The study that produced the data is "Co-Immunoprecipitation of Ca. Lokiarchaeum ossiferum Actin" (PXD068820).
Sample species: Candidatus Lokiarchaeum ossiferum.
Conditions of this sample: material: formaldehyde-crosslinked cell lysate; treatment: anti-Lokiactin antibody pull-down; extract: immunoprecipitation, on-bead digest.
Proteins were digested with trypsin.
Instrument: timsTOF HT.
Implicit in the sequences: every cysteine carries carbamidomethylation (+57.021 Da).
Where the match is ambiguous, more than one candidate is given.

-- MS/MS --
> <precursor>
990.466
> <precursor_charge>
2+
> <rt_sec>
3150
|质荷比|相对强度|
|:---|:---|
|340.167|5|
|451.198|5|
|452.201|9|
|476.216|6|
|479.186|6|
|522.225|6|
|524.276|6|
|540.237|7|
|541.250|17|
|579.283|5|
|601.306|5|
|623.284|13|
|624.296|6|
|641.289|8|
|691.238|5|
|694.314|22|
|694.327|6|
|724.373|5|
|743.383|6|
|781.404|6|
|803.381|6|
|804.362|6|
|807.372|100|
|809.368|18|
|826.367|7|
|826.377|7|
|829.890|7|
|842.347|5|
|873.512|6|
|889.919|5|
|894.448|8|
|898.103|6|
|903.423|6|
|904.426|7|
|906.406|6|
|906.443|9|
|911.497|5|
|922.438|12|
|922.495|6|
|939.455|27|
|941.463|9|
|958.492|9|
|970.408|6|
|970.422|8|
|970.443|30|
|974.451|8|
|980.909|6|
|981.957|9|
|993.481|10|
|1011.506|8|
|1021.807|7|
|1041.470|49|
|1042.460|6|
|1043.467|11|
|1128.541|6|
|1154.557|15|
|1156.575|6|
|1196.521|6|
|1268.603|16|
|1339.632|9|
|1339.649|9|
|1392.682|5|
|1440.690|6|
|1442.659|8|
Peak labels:
451.20 → b4-H2O
522.23 → b5-H2O
540.24 → b5
579.28 → y5
623.28 → b6-H2O
641.29 → b6
694.31 → b7-H2O
807.37 → y7
826.38 → b8
829.89 → y15^2+
906.44 → y8-CH4SO
922.44 → b9-NH3
939.46 → b9
970.44 → y8
981.96 → parent-NH3^2+
993.48 → b10-NH3
1041.47 → y9
1154.56 → y10
1268.60 → y11
1339.63 → y12
1440.69 → y13
Suggested sequence: SAYFATANIAYPMDLM(+15.99)GK 80% / SAYFATANIAYPM(+15.99)DLMGK 15%
The peaks do not settle the modification site.
Taxon: Candidatus Lokiarchaeum; Observed mass: 1978.917 Da